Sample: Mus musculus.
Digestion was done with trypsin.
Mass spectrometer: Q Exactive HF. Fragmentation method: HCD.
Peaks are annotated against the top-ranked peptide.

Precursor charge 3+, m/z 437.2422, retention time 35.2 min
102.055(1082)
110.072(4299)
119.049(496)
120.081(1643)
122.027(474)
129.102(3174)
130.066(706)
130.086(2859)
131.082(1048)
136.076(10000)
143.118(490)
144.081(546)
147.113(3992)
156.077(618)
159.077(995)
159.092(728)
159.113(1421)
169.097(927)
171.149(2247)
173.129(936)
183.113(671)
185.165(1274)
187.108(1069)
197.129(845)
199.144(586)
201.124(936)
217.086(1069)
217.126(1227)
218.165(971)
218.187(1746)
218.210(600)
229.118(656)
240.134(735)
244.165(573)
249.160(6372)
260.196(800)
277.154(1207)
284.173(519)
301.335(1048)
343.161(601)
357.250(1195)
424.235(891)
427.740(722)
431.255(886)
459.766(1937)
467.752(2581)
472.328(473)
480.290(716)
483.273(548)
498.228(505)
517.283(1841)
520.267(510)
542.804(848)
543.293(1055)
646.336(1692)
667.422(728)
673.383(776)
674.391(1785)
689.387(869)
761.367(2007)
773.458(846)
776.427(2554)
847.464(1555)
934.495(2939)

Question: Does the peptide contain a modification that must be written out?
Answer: No modification to report.

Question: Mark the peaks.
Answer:
| m/z | ion |
|---|---|
| 147.113 | y1 +K |
| 260.196 | y2 +I |
| 689.387 | y6 |
| 776.427 | y7 +S |
| 847.464 | y8 +A |
| 424.235 | y8(2+) |
| 934.495 | y9 +S |
| 467.752 | y9(2+) |
| 517.283 | y10(2+) +V |
| 277.154 | b2 +YI |
| 129.102 | y1-18 |
| 130.086 | y1-17 |
| 249.160 | a2 |
| 131.082 | internal-SA-28 |
| 159.077 | internal-SA |
| 159.113 | internal-VS-28 |
| 169.097 | internal-VS-18 |
| 187.108 | internal-VS |
| 136.076 | immonium Y |

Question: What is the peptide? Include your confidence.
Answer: YIVSASGDRTIK, 99%

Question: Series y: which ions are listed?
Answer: y1, y2, y6, y7, y8, y9 and y10.

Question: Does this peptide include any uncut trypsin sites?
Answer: Missed cleavages: 1; C-terminal to R9.